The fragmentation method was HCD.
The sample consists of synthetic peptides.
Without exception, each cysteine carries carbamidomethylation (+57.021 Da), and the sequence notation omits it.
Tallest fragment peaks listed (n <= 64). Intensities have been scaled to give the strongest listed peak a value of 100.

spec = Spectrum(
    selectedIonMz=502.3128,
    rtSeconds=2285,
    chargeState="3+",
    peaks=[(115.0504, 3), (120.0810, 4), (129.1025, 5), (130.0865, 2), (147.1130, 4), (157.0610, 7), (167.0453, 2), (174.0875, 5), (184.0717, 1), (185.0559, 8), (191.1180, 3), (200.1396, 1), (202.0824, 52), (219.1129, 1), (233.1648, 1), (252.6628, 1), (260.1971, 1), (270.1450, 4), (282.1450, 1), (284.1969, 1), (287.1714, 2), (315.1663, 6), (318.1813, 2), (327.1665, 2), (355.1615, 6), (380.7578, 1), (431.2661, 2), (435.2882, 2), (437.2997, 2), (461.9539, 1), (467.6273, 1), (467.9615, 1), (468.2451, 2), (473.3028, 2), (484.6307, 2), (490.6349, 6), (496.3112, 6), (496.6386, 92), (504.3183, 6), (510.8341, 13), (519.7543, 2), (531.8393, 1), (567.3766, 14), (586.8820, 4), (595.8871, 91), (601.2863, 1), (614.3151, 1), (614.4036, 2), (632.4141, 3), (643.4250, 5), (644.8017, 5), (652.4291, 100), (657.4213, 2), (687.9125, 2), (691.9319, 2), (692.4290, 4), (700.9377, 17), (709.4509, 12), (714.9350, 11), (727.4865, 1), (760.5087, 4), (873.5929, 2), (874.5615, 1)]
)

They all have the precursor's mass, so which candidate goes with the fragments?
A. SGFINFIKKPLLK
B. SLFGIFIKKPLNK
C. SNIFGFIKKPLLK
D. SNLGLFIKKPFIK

Answer: D

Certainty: almost certain, 99%
Peak labels: 652.43: y11^2 | 496.64: precursor-17^3 | 595.89: y10^2 | 202.08: b2 | 700.94: y12-17^2 | 567.38: y9^2 | 510.83: y8^2 | 709.45: y12^2 | 185.06: b2-17 | 504.32: y4 | 315.17: b3 | 355.16: b4-17 | 496.31: precursor-18^3 | 174.09: a2 | 129.10: y1-18 | 120.08: Imm-F | 147.11: y1 | 760.51: y6 | 632.41: y5 | 435.29: y11^3 | 473.30: y12^3 | 318.18: int GLF | 437.30: y7^2 | 431.27: int LGLF | 287.17: a3 | 873.59: y7 | 468.25: b5-17 | 130.09: y1-17 | 380.76: y6^2 | 184.07: b2-18 | 260.20: y2 | 284.20: int LGL | 252.66: y4^2